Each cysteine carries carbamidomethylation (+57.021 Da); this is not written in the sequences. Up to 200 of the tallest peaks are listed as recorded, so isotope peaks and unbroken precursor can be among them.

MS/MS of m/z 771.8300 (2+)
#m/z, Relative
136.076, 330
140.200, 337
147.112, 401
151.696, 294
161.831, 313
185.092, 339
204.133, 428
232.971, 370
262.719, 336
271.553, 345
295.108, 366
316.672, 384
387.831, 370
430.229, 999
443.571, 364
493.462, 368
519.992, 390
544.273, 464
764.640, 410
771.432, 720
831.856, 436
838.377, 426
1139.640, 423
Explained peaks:
- y4, 430.23
- y5, 544.27
- y2, 204.13
- y7, 838.38
- y1, 147.11
First choice: NGM[Oxidation]TDAVM[Oxidation]FNPEGK (prob. 90%)
Mods: oxidation on M3 and oxidation on M8
Chemical formula: C63H99N17O24S2
Precursor mass error: -2.3 ppm
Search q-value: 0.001
Protein match: Nicotinate-nucleotide adenylyltransferase (Fjoh_2441, A5FH54)
Taxon: Flavobacterium johnsoniae

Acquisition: The sample is from Flavobacterium johnsoniae UW101. The proteins underwent trypsin digestion. Spectra from Orbitrap Fusion Lumos.